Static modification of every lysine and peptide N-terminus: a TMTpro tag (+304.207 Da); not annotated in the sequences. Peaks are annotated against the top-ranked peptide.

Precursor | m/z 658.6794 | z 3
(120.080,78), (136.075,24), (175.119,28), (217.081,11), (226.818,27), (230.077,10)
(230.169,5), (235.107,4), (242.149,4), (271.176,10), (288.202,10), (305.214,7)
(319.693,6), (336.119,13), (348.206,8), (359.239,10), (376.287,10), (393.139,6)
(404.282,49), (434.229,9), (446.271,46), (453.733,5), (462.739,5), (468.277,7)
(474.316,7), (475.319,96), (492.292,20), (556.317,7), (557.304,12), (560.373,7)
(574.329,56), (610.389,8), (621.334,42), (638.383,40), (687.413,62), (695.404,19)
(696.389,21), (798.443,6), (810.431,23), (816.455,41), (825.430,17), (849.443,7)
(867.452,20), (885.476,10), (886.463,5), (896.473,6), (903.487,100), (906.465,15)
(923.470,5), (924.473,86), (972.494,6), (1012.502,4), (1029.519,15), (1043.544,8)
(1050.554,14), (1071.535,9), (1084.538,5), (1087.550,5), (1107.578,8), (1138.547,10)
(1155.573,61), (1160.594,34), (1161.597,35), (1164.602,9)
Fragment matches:
- 903.487: y8
- 475.319: b2
- 924.473: b7
- 120.080: immonium F
- 687.413: y6
- 574.329: y5
- 404.282: b1
- 446.271: y4
- 816.455: y7
- 638.383: b3
- 175.119: y1
- 136.075: immonium Y
- 810.431: b5
- 867.452: b6
- 695.404: b4
- 906.465: b7-H2O
- 1050.554: y9
- 336.119: internal YGD
- 557.304: y5-NH3
- 217.081: internal SE
- 885.476: y8-H2O
- 230.077: internal GDG
- 288.202: y2
- 376.287: a1
- 359.239: y3
- 271.176: y2-NH3
- 1164.602: y11
- 1071.535: b8
- 610.389: a3
- 1107.578: y10
- 1043.544: a8
- 849.443: b6-H2O
- 305.214: cleaved tag
- 556.317: y5-H2O
- 896.473: a7
- 798.443: y7-H2O
- 393.139: internal YGDG
- 886.463: y8-NH3
- 242.149: internal LQ
- 235.107: internal AY
Putative peptide: VAYGDGGFSELQSAIR 99%
Modified residues: only the fixed ones
Monoisotopic mass: 1973.0179 Da
Explained intensity: 73%
Backbone bonds with an ion: 15 of 15
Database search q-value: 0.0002
Precursor neutral mass: 1973.016 Da
Likely co-fragmented peptide: YLDEFGIR (2+), giving y4 492.292, y5 621.334, b3 696.389, b4 825.430, b5 972.494, b6 1029.519

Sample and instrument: For digestion, trypsin was used. MS instrument: Orbitrap Fusion Lumos.